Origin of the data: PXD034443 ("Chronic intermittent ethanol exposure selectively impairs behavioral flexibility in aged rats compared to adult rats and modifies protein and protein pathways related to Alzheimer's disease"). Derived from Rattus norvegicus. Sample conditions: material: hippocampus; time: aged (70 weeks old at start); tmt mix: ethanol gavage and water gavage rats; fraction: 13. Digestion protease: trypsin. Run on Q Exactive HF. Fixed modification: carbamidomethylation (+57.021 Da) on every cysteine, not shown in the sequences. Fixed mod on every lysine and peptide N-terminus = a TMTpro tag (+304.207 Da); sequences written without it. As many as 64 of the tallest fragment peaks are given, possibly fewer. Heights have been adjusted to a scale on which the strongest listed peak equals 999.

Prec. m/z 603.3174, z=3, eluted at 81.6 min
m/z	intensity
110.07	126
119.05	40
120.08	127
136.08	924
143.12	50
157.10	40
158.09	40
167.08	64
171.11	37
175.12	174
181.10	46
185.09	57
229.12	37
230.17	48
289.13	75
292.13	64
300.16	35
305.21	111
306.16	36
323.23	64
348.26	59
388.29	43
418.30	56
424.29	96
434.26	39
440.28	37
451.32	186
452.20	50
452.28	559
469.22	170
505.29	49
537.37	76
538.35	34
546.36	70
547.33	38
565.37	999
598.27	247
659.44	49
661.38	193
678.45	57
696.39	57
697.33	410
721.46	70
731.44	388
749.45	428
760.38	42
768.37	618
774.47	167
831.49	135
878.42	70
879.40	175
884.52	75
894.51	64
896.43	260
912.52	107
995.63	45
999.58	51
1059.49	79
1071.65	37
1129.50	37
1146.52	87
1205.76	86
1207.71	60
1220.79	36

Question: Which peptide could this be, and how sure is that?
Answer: FLPSYQAVEYMR
Certainty: high, 99%

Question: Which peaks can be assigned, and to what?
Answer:
| m/z | ion |
|---|---|
| 175.12 | y1 |
| 306.16 | y2 |
| 469.22 | y3 |
| 598.27 | y4 |
| 697.33 | y5 |
| 768.37 | y6 |
| 896.43 | y7 |
| 1059.49 | y8 |
| 1146.52 | y9 |
| 452.28 | b1 |
| 565.37 | b2 |
| 749.45 | b4 |
| 912.52 | b5 |
| 158.09 | y1-NH3 |
| 289.13 | y2-NH3 |
| 452.20 | y3-NH3 |
| 878.42 | y7-H2O |
| 879.40 | y7-NH3 |
| 1129.50 | y9-NH3 |
| 731.44 | b4-H2O |
| 894.51 | b5-H2O |
| 424.29 | a1 |
| 537.37 | a2 |
| 721.46 | a4 |
| 884.52 | a5 |
| 143.12 | int AV-CO |
| 157.10 | int PS-CO |
| 167.08 | int PS-H2O |
| 171.11 | int AV |
| 185.09 | int PS |
| 229.12 | int VE |
| 292.13 | int YQ |
| 300.16 | int AVE |
| 120.08 | imm F |
| 136.08 | imm Y |
| 305.21 | tag ion |
Likely interfering peptide: LEGGIGVSLINK, charge 3, m/z 603.38; its peaks: y1 451.32, b4 661.38, y3 678.45, b5 774.47, b6 831.49